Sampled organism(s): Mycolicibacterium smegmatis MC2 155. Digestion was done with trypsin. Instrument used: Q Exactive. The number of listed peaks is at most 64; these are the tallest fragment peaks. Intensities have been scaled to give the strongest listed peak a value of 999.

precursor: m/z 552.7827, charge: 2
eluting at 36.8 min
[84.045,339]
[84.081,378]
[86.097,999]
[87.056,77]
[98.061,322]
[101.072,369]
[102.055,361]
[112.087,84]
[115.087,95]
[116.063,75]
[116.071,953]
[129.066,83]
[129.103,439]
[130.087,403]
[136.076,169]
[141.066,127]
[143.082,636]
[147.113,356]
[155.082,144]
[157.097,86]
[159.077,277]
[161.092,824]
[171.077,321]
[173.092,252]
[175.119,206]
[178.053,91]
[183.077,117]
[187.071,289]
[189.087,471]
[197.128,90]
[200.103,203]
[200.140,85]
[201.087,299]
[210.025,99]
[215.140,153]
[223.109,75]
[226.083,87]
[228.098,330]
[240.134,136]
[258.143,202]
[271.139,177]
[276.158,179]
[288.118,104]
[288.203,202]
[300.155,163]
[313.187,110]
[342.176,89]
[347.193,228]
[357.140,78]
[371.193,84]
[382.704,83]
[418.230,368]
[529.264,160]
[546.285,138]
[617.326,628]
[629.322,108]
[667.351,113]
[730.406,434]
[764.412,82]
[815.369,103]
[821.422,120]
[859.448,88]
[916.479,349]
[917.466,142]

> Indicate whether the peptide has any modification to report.
No modification to report.

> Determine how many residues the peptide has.
Length: 11 residues.

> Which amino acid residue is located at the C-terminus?
Lysine (K)

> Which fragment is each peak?
147.11 is y1; 276.16 is y2; 347.19 is y3; 418.23 is y4; 546.29 is y5; 617.33 is y6; 730.41 is y7; 859.45 is y8; 916.48 is y9; 189.09 is b2; 129.10 is y1-18; 130.09 is y1-17; 258.14 is y2-18; 529.26 is y5-17; 171.08 is b2-18; 228.10 is b3-18; 357.14 is b4-18; 161.09 is a2; 115.09 is internal-AA-28; 141.07 is internal-TG-18; 143.08 is internal-AA; 159.08 is internal-TG; 173.09 is internal-AE-28; 183.08 is internal-AE-18; 187.07 is internal-GE; 200.10 is internal-AQ; 201.09 is internal-AE; 271.14 is internal-AQA; 288.12 is internal-TGE; 300.16 is internal-GEL; 313.19 is internal-LAQ; 342.18 is internal-AQAA; 371.19 is internal-GELA; 84.05 is immonium E-18; 84.08 is immonium K-17; 86.10 is immonium L/I; 101.07 is immonium Q; 102.06 is immonium E

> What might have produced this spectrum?
STGELAQAAEK
Probability correct: 0.99
Lower-ranked matches: n/a